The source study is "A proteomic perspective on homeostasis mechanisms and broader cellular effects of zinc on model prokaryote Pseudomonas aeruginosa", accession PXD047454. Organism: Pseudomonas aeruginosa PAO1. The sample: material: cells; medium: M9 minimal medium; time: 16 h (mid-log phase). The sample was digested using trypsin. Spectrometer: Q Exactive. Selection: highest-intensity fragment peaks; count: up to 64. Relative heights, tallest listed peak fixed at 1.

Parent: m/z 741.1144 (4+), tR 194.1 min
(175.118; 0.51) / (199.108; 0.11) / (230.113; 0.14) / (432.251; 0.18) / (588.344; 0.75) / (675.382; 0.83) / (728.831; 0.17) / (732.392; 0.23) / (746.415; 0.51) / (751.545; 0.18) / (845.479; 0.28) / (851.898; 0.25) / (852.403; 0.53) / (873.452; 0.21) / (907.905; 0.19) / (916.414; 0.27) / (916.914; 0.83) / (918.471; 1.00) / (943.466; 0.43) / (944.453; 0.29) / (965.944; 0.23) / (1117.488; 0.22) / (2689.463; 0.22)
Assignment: AENGNVHLHWNTTLDEVLGDASGVTGVR
Confidence in the match: good, 90%
Next best: none
Modifications: none
Chemical formula: C126H197N39O44
Calculated monoisotopic mass: 2960.4377 Da
Precursor mass error: -3.1 ppm
Explained intensity: 57%
Cleavages seen: 9 of 27
Residues the ladder does not order: A1-D15, G19-D20, G23-V24, T25-V27
Labelled peaks:
(175.118; 0.51) y1 / (199.108; 0.11) ? / (230.113; 0.14) ? / (432.251; 0.18) y4 / (588.344; 0.75) y6 / (675.382; 0.83) y7 / (728.831; 0.17) b13-H2O++ / (732.392; 0.23) ? / (746.415; 0.51) y8 / (751.545; 0.18) ? / (845.479; 0.28) ? / (851.898; 0.25) b15++ / (852.403; 0.53) ? / (873.452; 0.21) ? / (907.905; 0.19) b16-NH3++ / (916.414; 0.27) b16++ / (916.914; 0.83) ? / (918.471; 1.00) y10 / (943.466; 0.43) ? / (944.453; 0.29) ? / (965.944; 0.23) b17++ / (1117.488; 0.22) ? / (2689.463; 0.22) ?